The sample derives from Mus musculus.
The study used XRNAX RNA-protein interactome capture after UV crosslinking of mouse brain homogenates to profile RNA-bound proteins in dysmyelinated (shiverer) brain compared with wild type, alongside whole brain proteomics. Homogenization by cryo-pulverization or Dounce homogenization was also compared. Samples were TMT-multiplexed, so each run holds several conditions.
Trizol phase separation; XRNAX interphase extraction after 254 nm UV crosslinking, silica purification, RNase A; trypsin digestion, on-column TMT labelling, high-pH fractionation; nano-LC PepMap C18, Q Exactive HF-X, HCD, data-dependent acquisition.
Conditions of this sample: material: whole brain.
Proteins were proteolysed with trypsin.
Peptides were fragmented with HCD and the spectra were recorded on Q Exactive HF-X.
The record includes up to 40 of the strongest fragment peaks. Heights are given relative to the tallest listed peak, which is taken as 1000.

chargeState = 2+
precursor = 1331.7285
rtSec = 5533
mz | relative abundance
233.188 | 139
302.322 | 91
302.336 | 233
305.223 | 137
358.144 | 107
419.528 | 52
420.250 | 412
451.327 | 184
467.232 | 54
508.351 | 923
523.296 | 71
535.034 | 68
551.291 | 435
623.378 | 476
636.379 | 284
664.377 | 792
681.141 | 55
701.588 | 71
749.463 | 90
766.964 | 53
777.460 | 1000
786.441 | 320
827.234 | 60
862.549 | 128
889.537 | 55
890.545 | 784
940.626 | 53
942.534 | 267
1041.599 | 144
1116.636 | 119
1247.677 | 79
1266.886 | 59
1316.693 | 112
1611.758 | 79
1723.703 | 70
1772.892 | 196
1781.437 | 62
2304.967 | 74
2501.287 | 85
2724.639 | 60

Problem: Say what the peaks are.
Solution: 777.46 -> b(4); 508.35 -> y(2); 664.38 -> b(3); 890.55 -> b(5); 623.38 -> y(3); 551.29 -> b(2); 420.25 -> b(1); 786.44 -> y(4); 636.38 -> a(3); 942.53 -> y(6); 1772.89 -> y(14); 451.33 -> y(1); 1041.60 -> y(7); 862.55 -> a(5); 1116.64 -> b(7); 1316.69 -> y(10); 749.46 -> a(4); 1247.68 -> b(8); 523.30 -> a(2)

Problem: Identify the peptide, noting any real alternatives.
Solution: [TMTpro]-DMIILPEMVGSMVGVYN[Deamidated]GK[TMTpro]
Estimated confidence: 99%

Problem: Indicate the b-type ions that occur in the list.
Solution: b1, b2, b3, b4, b5, b7 and b8.